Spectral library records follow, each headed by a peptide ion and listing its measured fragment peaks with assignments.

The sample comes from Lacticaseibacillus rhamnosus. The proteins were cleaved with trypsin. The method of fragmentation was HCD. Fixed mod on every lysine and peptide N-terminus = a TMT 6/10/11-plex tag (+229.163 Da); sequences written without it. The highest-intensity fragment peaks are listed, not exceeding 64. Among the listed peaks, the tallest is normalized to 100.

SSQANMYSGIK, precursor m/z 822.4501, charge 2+
<peaks>
121.302 = 8
122.833 = 17
145.353 = 9
151.647 = 17
170.510 = 7
176.159 = 9
176.406 = 8
190.384 = 9
191.928 = 29
191.938 = 9
191.957 = 8
228.893 = 35
230.170 = 69 [whole tag]
246.156 = 9
250.680 = 27
250.709 = 10
250.724 = 11
317.203 = 23 [b1]
331.358 = 11
376.275 = 59 [y1]
404.235 = 17 [b2]
416.306 = 19
466.329 = 18
466.831 = 22
487.300 = 10
487.352 = 28
491.341 = 34
504.299 = 12 [a3]
514.280 = 12 [b3-H2O]
532.293 = 22 [b3]
534.303 = 8
544.041 = 8
546.382 = 19 [y3]
595.882 = 10
603.330 = 12 [b4]
633.414 = 27 [y4]
680.692 = 8
717.372 = 26 [b5]
761.453 = 18
767.704 = 42
796.475 = 26 [y5]
813.442 = 15 [precursor-H2O++]
813.939 = 41 [precursor-NH3++]
820.427 = 11
848.414 = 25 [b6]
1041.553 = 14 [y7]
1049.153 = 10
1098.514 = 13 [b8]
1112.607 = 11 [y8]
1113.600 = 16
1161.099 = 11
1240.618 = 9
1241.644 = 10
1269.621 = 17
1325.455 = 15
1353.740 = 18
1414.724 = 18
1468.742 = 16
1485.755 = 18
1486.754 = 100
</peaks>
Certainty: 0.99

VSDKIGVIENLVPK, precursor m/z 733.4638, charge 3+
<peaks>
112.306 = 11
121.815 = 11
122.825 = 34
122.835 = 14
131.712 = 12
132.179 = 6
134.084 = 7
145.792 = 12
150.249 = 15
150.392 = 13
151.629 = 14
151.637 = 25
151.650 = 17
165.573 = 11
169.283 = 11
177.723 = 12
183.582 = 12
190.335 = 21
191.882 = 14
191.907 = 15
191.917 = 42
191.935 = 17
228.234 = 14
228.893 = 44
230.171 = 28 [whole tag]
248.604 = 26
250.652 = 15
250.668 = 45
250.696 = 17
273.464 = 11
341.188 = 14
376.275 = 19 [y1]
465.313 = 14
473.329 = 100 [y2]
482.917 = 14
487.268 = 39
491.280 = 22
491.327 = 28
501.323 = 19 [b5++]
536.482 = 13
572.399 = 15 [y3]
579.373 = 23 [b7++]
635.907 = 15 [b8++]
642.482 = 11
700.429 = 25 [b9++]
727.790 = 37 [precursor-NH3+++]
743.462 = 12
757.456 = 67 [b10++]
761.374 = 30
767.611 = 34
767.707 = 35
767.853 = 15
813.996 = 50 [b11++]
823.164 = 13
863.530 = 18 [b12++]
864.032 = 27 [b12++ isotope]
1021.130 = 41
1042.663 = 16
1307.742 = 15
1325.401 = 29
1353.533 = 27
1427.759 = 17
1672.277 = 16
2032.217 = 18
</peaks>
Certainty: 0.99